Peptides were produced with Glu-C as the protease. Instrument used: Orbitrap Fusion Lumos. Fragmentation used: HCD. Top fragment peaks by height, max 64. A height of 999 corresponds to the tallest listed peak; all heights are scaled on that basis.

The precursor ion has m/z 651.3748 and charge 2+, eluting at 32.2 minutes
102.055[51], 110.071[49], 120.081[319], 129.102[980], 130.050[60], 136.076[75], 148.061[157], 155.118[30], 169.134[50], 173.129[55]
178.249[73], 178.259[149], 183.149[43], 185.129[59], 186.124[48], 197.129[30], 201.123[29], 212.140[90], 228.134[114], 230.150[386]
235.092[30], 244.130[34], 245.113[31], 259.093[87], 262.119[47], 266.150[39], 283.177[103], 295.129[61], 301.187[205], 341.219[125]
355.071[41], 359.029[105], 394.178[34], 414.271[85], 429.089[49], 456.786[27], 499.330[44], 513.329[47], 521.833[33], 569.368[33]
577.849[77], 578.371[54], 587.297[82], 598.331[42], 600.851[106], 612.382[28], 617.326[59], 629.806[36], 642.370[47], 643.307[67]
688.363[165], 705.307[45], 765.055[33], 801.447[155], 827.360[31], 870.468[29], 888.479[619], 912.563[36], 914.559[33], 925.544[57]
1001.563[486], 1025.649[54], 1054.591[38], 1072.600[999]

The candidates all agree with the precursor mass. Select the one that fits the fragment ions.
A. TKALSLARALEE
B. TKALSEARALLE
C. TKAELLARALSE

It is A, TKALSLARALEE. Totals of matched b and y ions: 16 for A, 10 for B and 8 for C.

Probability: 99%
Peak assignments:
148.061 → y1
617.326 → y5
688.363 → y6
801.447 → y7
888.479 → y8
1001.563 → y9
1072.600 → y10
600.851 → y11²⁺
230.150 → b2
301.187 → b3
414.271 → b4
912.563 → b9
456.786 → b9²⁺
1025.649 → b10
513.329 → b10²⁺
577.849 → b11²⁺
130.050 → y1-H2O
259.093 → y2-H2O
870.468 → y8-H2O
1054.591 → y10-H2O
212.140 → b2-H2O
283.177 → b3-H2O
642.370 → p-H2O²⁺
173.129 → internal LS-CO
185.129 → internal AL
201.123 → internal LS
102.055 → immonium E